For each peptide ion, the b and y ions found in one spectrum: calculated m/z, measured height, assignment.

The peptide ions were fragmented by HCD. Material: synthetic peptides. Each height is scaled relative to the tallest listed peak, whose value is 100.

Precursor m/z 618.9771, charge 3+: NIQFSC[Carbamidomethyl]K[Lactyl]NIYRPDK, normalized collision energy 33
    moz=147.113 | i=26 | label=y1
    moz=228.134 | i=100 | label=b2
    moz=262.140 | i=8 | label=y2
    moz=356.193 | i=19 | label=b3
    moz=359.193 | i=54 | label=y3
    moz=396.224 | i=1 | label=y6++
    moz=453.246 | i=2 | label=y7++
    moz=503.261 | i=5 | label=b4
    moz=515.294 | i=45 | label=y4
    moz=553.304 | i=10 | label=y8++
    moz=589.287 | i=2 | label=b9++
    moz=678.357 | i=73 | label=y5
    moz=791.441 | i=36 | label=y6
    moz=905.484 | i=73 | label=y7
    moz=1105.600 | i=34 | label=y8

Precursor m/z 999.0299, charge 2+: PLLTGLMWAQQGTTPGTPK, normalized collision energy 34
    moz=147.113 | i=26 | label=y1
    moz=211.144 | i=100 | label=b2
    moz=244.166 | i=61 | label=y2
    moz=324.228 | i=33 | label=b3
    moz=345.213 | i=8 | label=y3
    moz=425.276 | i=9 | label=b4
    moz=482.297 | i=29 | label=b5
    moz=499.287 | i=99 | label=y5
    moz=595.381 | i=25 | label=b6
    moz=600.335 | i=20 | label=y6
    moz=726.422 | i=12 | label=b7
    moz=758.404 | i=18 | label=y8
    moz=886.463 | i=13 | label=y9
    moz=912.501 | i=6 | label=b8
    moz=983.538 | i=15 | label=b9
    moz=1014.521 | i=10 | label=y10
    moz=1085.559 | i=36 | label=y11
    moz=1271.638 | i=29 | label=y12
    moz=1402.678 | i=24 | label=y13
    moz=1572.784 | i=10 | label=y15
    moz=1673.832 | i=9 | label=y16

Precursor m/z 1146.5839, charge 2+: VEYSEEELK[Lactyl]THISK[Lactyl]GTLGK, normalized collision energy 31
    moz=147.113 | i=26 | label=y1
    moz=204.134 | i=79 | label=y2
    moz=229.118 | i=27 | label=b2
    moz=317.218 | i=8 | label=y3
    moz=392.182 | i=16 | label=b3
    moz=475.287 | i=32 | label=y5
    moz=479.214 | i=14 | label=b4
    moz=608.256 | i=20 | label=b5
    moz=675.404 | i=31 | label=y6
    moz=713.917 | i=4 | label=y12++
    moz=737.299 | i=15 | label=b6
    moz=762.436 | i=100 | label=y7
    moz=778.438 | i=7 | label=y13++
    moz=842.959 | i=20 | label=y14++
    moz=866.341 | i=21 | label=b7
    moz=875.520 | i=29 | label=y8
    moz=909.444 | i=8 | label=b14++
    moz=950.997 | i=57 | label=y16++
    moz=979.425 | i=12 | label=b8
    moz=1012.579 | i=36 | label=y9
    moz=1032.528 | i=58 | label=y17++
    moz=1113.626 | i=77 | label=y10
    moz=1179.542 | i=8 | label=b9
    moz=1313.742 | i=27 | label=y11
    moz=1417.648 | i=14 | label=b11
    moz=1426.826 | i=33 | label=y12
    moz=1530.732 | i=18 | label=b12
    moz=1813.954 | i=15 | label=y15
    moz=1975.949 | i=4 | label=b16

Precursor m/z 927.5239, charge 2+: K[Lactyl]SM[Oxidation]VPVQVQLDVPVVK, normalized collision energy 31
    moz=147.113 | i=30 | label=y1
    moz=246.181 | i=14 | label=y2
    moz=288.155 | i=43 | label=b2
    moz=435.191 | i=100 | label=b3
    moz=442.302 | i=75 | label=y4
    moz=534.259 | i=34 | label=b4
    moz=541.371 | i=28 | label=y5
    moz=543.287 | i=3 | label=b9++
    moz=612.372 | i=1 | label=y11++
    moz=656.398 | i=15 | label=y6
    moz=660.898 | i=4 | label=y12++
    moz=706.876 | i=5 | label=b12++
    moz=710.432 | i=3 | label=y13++
    moz=769.482 | i=9 | label=y7
    moz=783.950 | i=3 | label=y14++
    moz=858.439 | i=8 | label=b7
    moz=897.540 | i=18 | label=y8
    moz=996.609 | i=1 | label=y9
    moz=1085.566 | i=2 | label=b9
    moz=1124.667 | i=11 | label=y10
    moz=1313.677 | i=1 | label=b11
    moz=1320.789 | i=59 | label=y12
    moz=1419.857 | i=6 | label=y13
    moz=1653.924 | i=2 | label=y15

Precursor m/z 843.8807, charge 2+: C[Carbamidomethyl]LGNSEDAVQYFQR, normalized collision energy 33
    moz=175.119 | i=34 | label=y1
    moz=274.122 | i=37 | label=b2
    moz=303.178 | i=13 | label=y2
    moz=331.143 | i=36 | label=b3
    moz=445.186 | i=6 | label=b4
    moz=450.246 | i=28 | label=y3
    moz=532.218 | i=3 | label=b5
    moz=613.309 | i=41 | label=y4
    moz=741.368 | i=56 | label=y5
    moz=840.436 | i=35 | label=y6
    moz=911.473 | i=61 | label=y7
    moz=1026.500 | i=54 | label=y8
    moz=1155.543 | i=42 | label=y9
    moz=1242.575 | i=56 | label=y10
    moz=1356.618 | i=25 | label=y11
    moz=1413.639 | i=100 | label=y12